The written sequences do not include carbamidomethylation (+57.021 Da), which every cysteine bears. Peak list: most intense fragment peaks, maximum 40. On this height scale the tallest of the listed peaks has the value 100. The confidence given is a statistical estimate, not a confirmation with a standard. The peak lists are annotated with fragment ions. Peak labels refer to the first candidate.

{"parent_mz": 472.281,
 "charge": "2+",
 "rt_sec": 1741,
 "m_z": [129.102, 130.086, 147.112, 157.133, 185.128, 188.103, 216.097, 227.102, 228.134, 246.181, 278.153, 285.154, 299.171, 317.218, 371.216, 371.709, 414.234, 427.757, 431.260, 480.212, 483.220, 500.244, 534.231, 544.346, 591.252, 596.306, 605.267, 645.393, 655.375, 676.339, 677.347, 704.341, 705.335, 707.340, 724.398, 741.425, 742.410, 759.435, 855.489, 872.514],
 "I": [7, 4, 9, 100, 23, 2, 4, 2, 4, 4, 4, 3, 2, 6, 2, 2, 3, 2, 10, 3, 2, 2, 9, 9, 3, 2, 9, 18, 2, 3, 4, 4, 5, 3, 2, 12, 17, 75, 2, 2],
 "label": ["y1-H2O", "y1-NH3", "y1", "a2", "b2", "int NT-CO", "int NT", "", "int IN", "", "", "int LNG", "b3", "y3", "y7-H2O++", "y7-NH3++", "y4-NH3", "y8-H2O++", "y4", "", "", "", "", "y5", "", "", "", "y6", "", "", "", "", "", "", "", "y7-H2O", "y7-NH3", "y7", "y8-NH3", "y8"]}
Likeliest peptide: AINTLNGLK (99%)
Modifications: none
Elemental formula: C41H74N12O13
Theoretical neutral mass: 942.5498 Da
Explained intensity: 83%
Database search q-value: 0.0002
Order not shown by the fragments: G7-L8
Likely interfering peptide: RFDDAVVQSDMK [z=3] - y2 (278.15), y4 (480.21), b4 (534.23), b5 (605.27), y6 (707.34)

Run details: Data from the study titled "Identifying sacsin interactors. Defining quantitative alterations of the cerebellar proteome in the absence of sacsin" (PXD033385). Species listed for the study: Homo sapiens and Mus musculus. Experimental condition: strain: C57BL/6; material: cerebellum; genotype: Sacs knockout; extract: whole tissue lysate (8 M urea); method: Orbitrap Exploris 480. Proteins were proteolysed with trypsin. Acquired with HCD fragmentation.